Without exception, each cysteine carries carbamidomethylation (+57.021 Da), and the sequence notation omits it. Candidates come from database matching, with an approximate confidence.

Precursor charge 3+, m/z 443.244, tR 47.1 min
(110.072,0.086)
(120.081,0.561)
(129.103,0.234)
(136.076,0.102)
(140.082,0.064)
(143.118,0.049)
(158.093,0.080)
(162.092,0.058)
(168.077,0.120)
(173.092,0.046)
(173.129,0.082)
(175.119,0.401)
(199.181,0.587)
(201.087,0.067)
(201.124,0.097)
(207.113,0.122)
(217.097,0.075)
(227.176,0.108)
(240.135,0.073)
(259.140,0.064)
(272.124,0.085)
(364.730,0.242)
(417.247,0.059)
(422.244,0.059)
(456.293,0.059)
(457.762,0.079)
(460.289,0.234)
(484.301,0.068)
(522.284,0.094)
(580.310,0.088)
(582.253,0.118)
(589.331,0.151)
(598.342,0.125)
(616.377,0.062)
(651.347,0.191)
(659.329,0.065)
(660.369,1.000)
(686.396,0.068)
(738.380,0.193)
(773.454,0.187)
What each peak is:
m/z 175.119: y1
m/z 364.730: y6(2+)
m/z 422.244: y7(2+)
m/z 457.762: y8(2+)
m/z 522.284: y9(2+)
m/z 484.301: y4-17
m/z 598.342: y5-17
m/z 168.077: b2-18
m/z 582.253: b6-18
m/z 158.093: a2
Best candidate: QGVEADINGLRR
Confidence in the match: probable, 90%
Modifications: none; Molecular formula: C54H94N20O19; Calculated mass: 1326.7004 Da; Intensity explained: 22%; Bonds covered: 5 of 11; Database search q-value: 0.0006; Protein: Keratin, type I cytoskeletal 15 (Krt15, Q61414); Protein positions: 196-207; Organism: Mus musculus; Order taken from the database: Q1-V3, I7-R11
Probable co-eluting peptide: FSAYLER (2+, m/z 443.23): y3 417.247, y4 580.310, y5 651.347, y6 738.380

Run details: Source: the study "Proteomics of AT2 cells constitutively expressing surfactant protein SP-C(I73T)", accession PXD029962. The sample derives from Mus musculus. The sample: strain: C57BL/6J; material: isolated lung alveolar type 2 cells; genotype: wild type (WT/CreERT). The proteins had been digested by trypsin. Precursors were fragmented using HCD; instrument: Q Exactive HF.